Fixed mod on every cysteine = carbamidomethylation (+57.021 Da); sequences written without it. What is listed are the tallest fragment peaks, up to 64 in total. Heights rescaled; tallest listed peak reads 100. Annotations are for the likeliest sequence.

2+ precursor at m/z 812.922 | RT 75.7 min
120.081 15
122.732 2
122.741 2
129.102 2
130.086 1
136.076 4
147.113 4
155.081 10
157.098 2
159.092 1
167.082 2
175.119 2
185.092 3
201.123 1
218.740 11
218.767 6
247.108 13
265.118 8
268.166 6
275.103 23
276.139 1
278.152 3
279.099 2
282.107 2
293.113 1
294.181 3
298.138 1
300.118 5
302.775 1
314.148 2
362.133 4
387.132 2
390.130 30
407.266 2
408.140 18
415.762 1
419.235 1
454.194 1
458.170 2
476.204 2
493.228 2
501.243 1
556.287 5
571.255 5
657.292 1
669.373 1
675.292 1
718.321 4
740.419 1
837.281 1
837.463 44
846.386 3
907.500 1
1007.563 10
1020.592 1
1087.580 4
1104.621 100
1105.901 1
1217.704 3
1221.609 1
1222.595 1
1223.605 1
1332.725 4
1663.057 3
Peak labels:
ion	m/z
y1 +R	175.12
y4 +AFY	556.29
y5 +L	669.37
y7 +PA	837.46
y7^2	419.24
y9 +GL	1007.56
y10 +P	1104.62
y11 +L	1217.70
y12 +D	1332.73
b2 +EY	293.11
b3 +D	408.14
b6 +LPG	675.29
y10-NH3	1087.58
b2-H2O	275.10
b3-H2O	390.13
b6-H2O	657.29
a2	265.12
internal PG	155.08
internal LPG	268.17
internal YD	279.10
immonium F	120.08
immonium Y	136.08
ID: EYDLPGLPALAFYR (confidence 0.99)
Mods: none; Molecular formula: C78H113N17O21; Monoisotopic mass: 1623.8297 Da; Bonds covered: 9 of 13; Organism: Drosophila melanogaster; Precursor neutral mass: 1623.829 Da; Residues the ladder does not order: E1-Y2, P8-A9, A11-Y13
Likely also present: CPEALFQPSFLGMESCGIHETVYNSIMK (4+, m/z 812.12): y1 147.11, y2 278.15, b3 387.13, b4 458.17, b5 571.26, b6 718.32, b7 846.39

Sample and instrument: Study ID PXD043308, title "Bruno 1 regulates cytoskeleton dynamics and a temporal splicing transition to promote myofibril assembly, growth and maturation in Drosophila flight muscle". Taxonomy: Drosophila melanogaster. Sample details: material: flight muscle. Digestion protease: trypsin. Run on Q Exactive HF, fragmented with HCD.